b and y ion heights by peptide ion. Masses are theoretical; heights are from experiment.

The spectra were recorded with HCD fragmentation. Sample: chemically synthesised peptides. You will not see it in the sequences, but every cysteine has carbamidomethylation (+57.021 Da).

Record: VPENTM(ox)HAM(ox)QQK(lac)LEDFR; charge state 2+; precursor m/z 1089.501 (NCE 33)
* "1490.706","81" <y11>
* "1353.647","174" <y10>
* "1282.610","81" <y9>
* "1135.574","139" <y8>
* "1039.967","105" <y16^2+>
* "1007.516","116" <y7>
* "896.393","87" <b8>
* "879.457","113" <y6>
* "825.356","65" <b7>
* "745.856","38" <y11^2+>
* "688.297","41" <b6>
* "679.341","135" <y5>
* "566.257","71" <y4>
* "541.262","45" <b5>
* "440.214","59" <b4>
* "437.214","115" <y3>
* "326.171","49" <b3>
* "322.187","1000" <y2>
* "197.128","74" <b2>
* "175.119","124" <y1>

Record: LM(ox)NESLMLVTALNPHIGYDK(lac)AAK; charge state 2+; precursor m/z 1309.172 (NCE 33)
* "1914.015","238" <y17>
* "1782.975","246" <y16>
* "1669.891","447" <y15>
* "1570.822","542" <y14>
* "1469.775","360" <y13>
* "1398.738","308" <y12>
* "1285.654","165" <y11>
* "1252.630","143" <y22^2+>
* "1171.611","1000" <y10>
* "1148.569","153" <b10>
* "1074.558","284" <y9>
* "937.499","302" <y8>
* "835.369","151" <b7>
* "824.415","612" <y7>
* "604.330","140" <y5>
* "591.244","223" <b5>
* "504.212","312" <b4>
* "489.303","215" <y4>
* "375.170","146" <b3>
* "289.187","152" <y3>
* "261.127","341" <b2>
* "147.113","120" <y1>

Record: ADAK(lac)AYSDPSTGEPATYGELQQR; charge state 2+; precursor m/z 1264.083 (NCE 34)
* "1633.782","603" <y15>
* "1536.729","59" <y14>
* "1449.697","80" <y13>
* "1348.649","344" <y12>
* "1291.628","78" <y11>
* "1162.585","1000" <y10>
* "1065.532","55" <y9>
* "994.495","144" <y8>
* "893.448","199" <y7>
* "730.384","261" <y6>
* "692.325","113" <b6>
* "544.320","195" <y4>
* "529.262","364" <b5>
* "458.225","577" <b4>
* "431.236","131" <y3>
* "303.178","98" <y2>
* "258.108","129" <b3>
* "187.071","53" <b2>
* "175.119","188" <y1>

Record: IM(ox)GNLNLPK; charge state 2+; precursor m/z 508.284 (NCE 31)
* "902.476","467" <y8>
* "772.402","30" <b7>
* "755.441","850" <y7>
* "698.420","56" <y6>
* "659.318","232" <b6>
* "584.377","110" <y5>
* "471.293","66" <y4>
* "451.742","199" <y8^2+>
* "432.191","68" <b4>
* "357.250","104" <y3>
* "318.148","12" <b3>
* "261.127","250" <b2>
* "244.166","1000" <y2>
* "236.150","13" <y4^2+>
* "147.113","565" <y1>

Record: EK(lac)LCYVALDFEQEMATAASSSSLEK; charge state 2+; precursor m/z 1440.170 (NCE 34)
* "1182.567","260" <y12>
* "1051.527","358" <y11>
* "980.490","333" <y10>
* "936.450","388" <b7>
* "879.442","388" <y9>
* "865.412","424" <b6>
* "808.405","424" <y8>
* "737.368","433" <y7>
* "443.250","312" <b3>
* "330.166","1000" <b2>
* "147.113","202" <y1>

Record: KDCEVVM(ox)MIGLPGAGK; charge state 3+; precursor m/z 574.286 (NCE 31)
* "1179.521","4" <b10>
* "1009.415","10" <b8>
* "990.511","3" <y10>
* "843.476","119" <y9>
* "731.339","6" <b6>
* "712.435","196" <y8>
* "599.351","562" <y7>
* "561.753","9" <b9^2+>
* "545.293","29" <y11^2+>
* "542.330","130" <y6>
* "429.246","942" <y5>
* "422.241","37" <y9^2+>
* "404.160","35" <b3>
* "332.193","29" <y4>
* "275.171","74" <y3>
* "244.129","94" <b2>
* "204.134","140" <y2>
* "147.113","1000" <y1>

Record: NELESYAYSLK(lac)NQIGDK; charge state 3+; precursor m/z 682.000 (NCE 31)
* "1471.743","27" <y12>
* "1370.647","6" <b11>
* "1308.679","51" <y11>
* "1237.642","178" <y10>
* "1170.531","1" <b10>
* "1074.579","542" <y9>
* "1057.447","29" <b9>
* "987.547","373" <y8>
* "970.415","37" <b8>
* "874.463","967" <y7>
* "844.412","2" <y14^2+>
* "807.352","238" <b7>
* "736.315","110" <b6>
* "674.347","1000" <y6>
* "654.843","3" <y11^2+>
* "619.325","42" <y10^2+>
* "573.251","109" <b5>
* "560.304","139" <y5>
* "537.793","13" <y9^2+>
* "494.277","150" <y8^2+>
* "486.219","175" <b4>
* "437.735","199" <y7^2+>
* "432.245","450" <y4>
* "357.177","458" <b3>
* "337.677","6" <y6^2+>
* "319.161","916" <y3>
* "280.656","6" <y5^2+>
* "262.140","198" <y2>
* "244.093","859" <b2>
* "147.113","369" <y1>

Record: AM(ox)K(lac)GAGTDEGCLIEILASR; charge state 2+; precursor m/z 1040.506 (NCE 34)
* "1661.816","495" <y16>
* "1533.758","389" <y14>
* "1131.619","225" <y10>
* "914.567","333" <y8>
* "801.483","431" <y7>
* "705.324","52" <b7>
* "688.399","890" <y6>
* "604.276","71" <b6>
* "559.356","644" <y5>
* "547.254","124" <b5>
* "476.217","256" <b4>
* "446.272","1000" <y4>
* "419.196","402" <b3>
* "333.188","763" <y3>
* "262.151","358" <y2>
* "219.080","247" <b2>
* "175.119","519" <y1>

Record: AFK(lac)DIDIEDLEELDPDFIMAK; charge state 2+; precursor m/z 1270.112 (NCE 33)
* "1049.534","267" <y9>
* "821.423","1000" <y7>
* "534.256","307" <b4>
* "419.229","287" <b3>
* "349.190","690" <y3>
* "218.150","309" <y2>
* "147.113","354" <y1>

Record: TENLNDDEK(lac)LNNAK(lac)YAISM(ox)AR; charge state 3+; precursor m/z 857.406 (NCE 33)
* "1543.687","115" <b13>
* "1439.731","31" <y12>
* "1358.607","21" <b11>
* "1326.647","93" <y11>
* "1244.564","55" <b10>
* "1212.604","90" <y10>
* "1131.480","110" <b9>
* "1098.561","200" <y9>
* "1027.524","419" <y8>
* "931.364","88" <b8>
* "827.408","1000" <y7>
* "802.321","49" <b7>
* "687.294","61" <b6>
* "664.345","725" <y6>
* "593.308","382" <y5>
* "572.267","38" <b5>
* "514.266","28" <y8^2+>
* "480.223","494" <y4>
* "458.225","129" <b4>
* "414.208","13" <y7^2+>
* "393.191","89" <y3>
* "345.140","362" <b3>
* "297.157","20" <y5^2+>
* "246.156","88" <y2>
* "231.098","323" <b2>
* "175.119","113" <y1>

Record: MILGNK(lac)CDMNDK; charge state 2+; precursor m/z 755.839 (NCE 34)
* "1153.461","246" <y9>
* "729.396","49" <b6>
* "622.250","361" <y5>
* "577.234","34" <y9^2+>
* "507.223","384" <y4>
* "415.237","39" <b4>
* "376.183","362" <y3>
* "358.216","90" <b3>
* "262.140","212" <y2>
* "245.132","1000" <b2>
* "147.113","179" <y1>

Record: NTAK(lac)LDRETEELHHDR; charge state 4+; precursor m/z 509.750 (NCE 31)
* "1036.481","11" <y8>
* "875.429","136" <y13^2+>
* "871.463","23" <b7>
* "806.390","60" <y6>
* "775.371","248" <y12^2+>
* "718.829","46" <y11^2+>
* "680.323","5" <b11^2+>
* "661.316","100" <y10^2+>
* "641.317","182" <y15^3+>
* "621.294","118" <b15^3+>
* "607.634","1000" <y14^3+>
* "583.955","649" <y13^3+>
* "583.265","56" <y9^2+>
* "564.264","288" <y4>
* "518.744","28" <y8^2+>
* "517.250","528" <y12^3+>
* "500.757","320" <b8^2+>
* "487.251","13" <b4>
* "479.555","177" <y11^3+>
* "468.220","73" <y7^2+>
* "441.213","88" <y10^3+>
* "427.205","486" <y3>
* "403.699","102" <y6^2+>
* "389.179","4" <y9^3+>
* "358.185","24" <b6^2+>
* "346.165","39" <y8^3+>
* "339.178","336" <y5^2+>
* "290.146","84" <y2>
* "287.135","40" <b3>
* "282.635","290" <y4^2+>
* "244.129","6" <b4^2+>
* "216.098","408" <b2>
* "214.106","241" <y3^2+>
* "175.119","758" <y1>

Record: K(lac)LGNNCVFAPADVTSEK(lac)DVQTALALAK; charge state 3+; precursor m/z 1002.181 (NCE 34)
* "1760.928","76" <y16>
* "1546.832","349" <y14>
* "1445.785","361" <y13>
* "1359.636","181" <b12>
* "1358.753","278" <y12>
* "1229.710","730" <y11>
* "1029.594","1000" <y10>
* "914.567","378" <y9>
* "815.499","566" <y8>
* "687.440","499" <y7>
* "599.315","139" <b5>
* "586.392","349" <y6>
* "515.355","395" <y5>
* "485.272","135" <b4>
* "402.271","751" <y4>
* "371.229","87" <b3>
* "331.234","603" <y3>
* "314.207","137" <b2>
* "218.150","668" <y2>
* "147.113","520" <y1>